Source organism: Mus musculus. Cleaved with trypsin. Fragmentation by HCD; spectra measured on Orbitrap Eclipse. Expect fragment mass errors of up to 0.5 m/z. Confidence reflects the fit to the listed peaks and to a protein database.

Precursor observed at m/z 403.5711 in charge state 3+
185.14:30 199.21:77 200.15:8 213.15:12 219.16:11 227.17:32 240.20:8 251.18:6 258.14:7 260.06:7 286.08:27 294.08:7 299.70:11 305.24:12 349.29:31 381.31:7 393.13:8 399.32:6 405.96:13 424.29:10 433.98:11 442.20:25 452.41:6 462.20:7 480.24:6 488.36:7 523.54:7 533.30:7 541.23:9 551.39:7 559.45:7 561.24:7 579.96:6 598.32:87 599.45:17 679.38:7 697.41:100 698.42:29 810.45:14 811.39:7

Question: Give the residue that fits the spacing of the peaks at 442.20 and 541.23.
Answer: The distance between the peaks is 99.03, which fits the residue mass of valine (V), 99.07.

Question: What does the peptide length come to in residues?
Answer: Residues: 12.

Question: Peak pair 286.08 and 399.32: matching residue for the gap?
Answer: The match is leucine or isoleucine (L/I): gap 113.24, residue mass 113.08.

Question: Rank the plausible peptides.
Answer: {"DGLLIVGVHSAK": "high"}

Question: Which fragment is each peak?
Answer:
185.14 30 ?
199.21 77 ?
200.15 8 ?
213.15 12 ?
219.16 11 ?
227.17 32 ?
240.20 8 ?
251.18 6 ?
258.14 7 a3
260.06 7 ?
286.08 27 b3
294.08 7 ?
299.70 11 y6^2
305.24 12 y3
349.29 31 y7^2
381.31 7 ?
393.13 8 ?
399.32 6 b4
405.96 13 y8^2
424.29 10 y4-H2O
433.98 11 ?
442.20 25 y4
452.41 6 ?
462.20 7 y9^2
480.24 6 ?
488.36 7 ?
523.54 7 ?
533.30 7 ?
541.23 9 y5
551.39 7 ?
559.45 7 ?
561.24 7 ?
579.96 6 ?
598.32 87 y6
599.45 17 y6 iso1
679.38 7 y7-H2O
697.41 100 y7
698.42 29 y7 iso1
810.45 14 y8
811.39 7 y8 iso1

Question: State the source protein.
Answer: NHL repeat-containing protein 2 (Nhlrc2, Q8BZW8), residues 111 to 122.

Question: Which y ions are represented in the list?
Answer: y3, y4, y5, y6, y7, y8 and y9.

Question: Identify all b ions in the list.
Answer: b3 and b4.